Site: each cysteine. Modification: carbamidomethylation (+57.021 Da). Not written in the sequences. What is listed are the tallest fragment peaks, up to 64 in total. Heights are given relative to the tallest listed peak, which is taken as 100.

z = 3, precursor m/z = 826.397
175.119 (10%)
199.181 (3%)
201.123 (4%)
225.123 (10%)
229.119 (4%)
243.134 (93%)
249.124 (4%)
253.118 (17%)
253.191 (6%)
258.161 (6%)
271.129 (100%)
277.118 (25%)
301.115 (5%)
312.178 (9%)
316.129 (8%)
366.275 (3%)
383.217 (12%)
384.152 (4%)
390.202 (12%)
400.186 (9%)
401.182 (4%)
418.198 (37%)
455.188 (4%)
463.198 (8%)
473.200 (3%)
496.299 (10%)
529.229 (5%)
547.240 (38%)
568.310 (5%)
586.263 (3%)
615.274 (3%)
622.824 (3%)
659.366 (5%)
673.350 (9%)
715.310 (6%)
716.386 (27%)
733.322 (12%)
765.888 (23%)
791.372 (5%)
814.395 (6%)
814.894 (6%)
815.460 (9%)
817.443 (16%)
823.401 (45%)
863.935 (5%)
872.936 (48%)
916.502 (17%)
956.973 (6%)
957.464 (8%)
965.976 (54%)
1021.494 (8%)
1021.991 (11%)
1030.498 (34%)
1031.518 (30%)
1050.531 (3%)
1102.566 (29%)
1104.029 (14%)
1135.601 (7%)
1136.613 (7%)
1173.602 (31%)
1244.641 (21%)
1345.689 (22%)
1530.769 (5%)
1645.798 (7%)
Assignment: (ac)-DLFEWVDGQTAAADTVGYLAHR
P(correct): 0.70
Lower-ranked matches: something unlisted [0.30]
Assigned peaks:
175.119 (10%) y1
199.181 (3%) ?
201.123 (4%) internal-TV
225.123 (10%) ?
229.119 (4%) ?
243.134 (93%) a2
249.124 (4%) internal-FE-CO
253.118 (17%) b2-H2O
253.191 (6%) ?
258.161 (6%) ?
271.129 (100%) b2
277.118 (25%) internal-FE
301.115 (5%) internal-DGQ
312.178 (9%) y2
316.129 (8%) internal-EW
366.275 (3%) ?
383.217 (12%) y3
384.152 (4%) ?
390.202 (12%) a3
400.186 (9%) b3-H2O
401.182 (4%) internal-WVD
418.198 (37%) b3
455.188 (4%) ?
463.198 (8%) internal-FEW
473.200 (3%) ?
496.299 (10%) y4
529.229 (5%) b4-H2O
547.240 (38%) b4
568.310 (5%) ?
586.263 (3%) ?
615.274 (3%) ?
622.824 (3%) y12^2
659.366 (5%) y5
673.350 (9%) y13^2
715.310 (6%) b5-H2O
716.386 (27%) y6
733.322 (12%) b5
765.888 (23%) y15^2
791.372 (5%) ?
814.395 (6%) y16-H2O^2
814.894 (6%) y16-NH3^2
815.460 (9%) y7
817.443 (16%) ?
823.401 (45%) y16^2
863.935 (5%) y17-H2O^2
872.936 (48%) y17^2
916.502 (17%) y8
956.973 (6%) y18-H2O^2
957.464 (8%) y18-NH3^2
965.976 (54%) y18^2
1021.494 (8%) y19-H2O^2
1021.991 (11%) y19-NH3^2
1030.498 (34%) y19^2
1031.518 (30%) ?
1050.531 (3%) ?
1102.566 (29%) y10
1104.029 (14%) y20^2
1135.601 (7%) ?
1136.613 (7%) ?
1173.602 (31%) y11
1244.641 (21%) y12
1345.689 (22%) y13
1530.769 (5%) y15
1645.798 (7%) y16

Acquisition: Species in the dataset: Caenorhabditis briggsae and Pristionchus pacificus. The sample: material: whole animals (gravid adults); genotype: wild type; treatment: IgG control (rabbit IgG); time: adult; extract: immunoprecipitation. Proteins were cut into peptides with trypsin. Tandem mass spectra were obtained on Q Exactive Plus by means of HCD fragmentation.